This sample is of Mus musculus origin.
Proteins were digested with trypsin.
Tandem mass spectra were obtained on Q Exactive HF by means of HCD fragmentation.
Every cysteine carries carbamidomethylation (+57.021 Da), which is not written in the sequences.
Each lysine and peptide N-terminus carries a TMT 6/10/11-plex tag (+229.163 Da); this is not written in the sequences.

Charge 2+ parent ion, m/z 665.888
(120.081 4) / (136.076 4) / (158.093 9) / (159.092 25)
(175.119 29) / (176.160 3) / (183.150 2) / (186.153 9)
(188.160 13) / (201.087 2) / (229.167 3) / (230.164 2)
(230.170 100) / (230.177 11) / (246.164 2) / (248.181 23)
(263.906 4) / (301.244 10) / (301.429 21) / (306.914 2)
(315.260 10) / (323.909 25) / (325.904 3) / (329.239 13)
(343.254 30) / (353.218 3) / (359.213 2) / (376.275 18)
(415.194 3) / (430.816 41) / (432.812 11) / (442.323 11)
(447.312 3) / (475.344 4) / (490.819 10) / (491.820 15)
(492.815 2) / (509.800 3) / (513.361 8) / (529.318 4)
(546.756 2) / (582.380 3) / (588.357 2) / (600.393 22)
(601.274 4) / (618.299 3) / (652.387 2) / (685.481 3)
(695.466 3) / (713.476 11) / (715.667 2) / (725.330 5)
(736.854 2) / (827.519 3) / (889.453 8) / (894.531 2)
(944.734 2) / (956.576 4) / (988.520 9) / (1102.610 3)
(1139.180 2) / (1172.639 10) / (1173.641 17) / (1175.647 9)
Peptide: LVASLWGAER
Estimated confidence: 99%
Competing matches: nothing close
Calculated mass: 1329.7608 Da | Share of listed intensity explained: 47% | Protein: Wings apart-like protein homolog (Wapl, Q65Z40) | Protein positions: 854-863 | Taxon: Mus musculus
Marked peaks:
* 158.093 = y1-NH3
* 159.092 = immonium W
* 175.119 = y1
* 230.170 = cleaved tag
* 315.260 = a1
* 343.254 = b1
* 415.194 = y4-NH3
* 442.323 = b2
* 513.361 = b3
* 582.380 = b4-H2O
* 600.393 = b4
* 601.274 = y5-NH3
* 618.299 = y5
* 685.481 = a5
* 695.466 = b5-H2O
* 713.476 = b5
* 889.453 = y8
* 956.576 = b7
* 988.520 = y9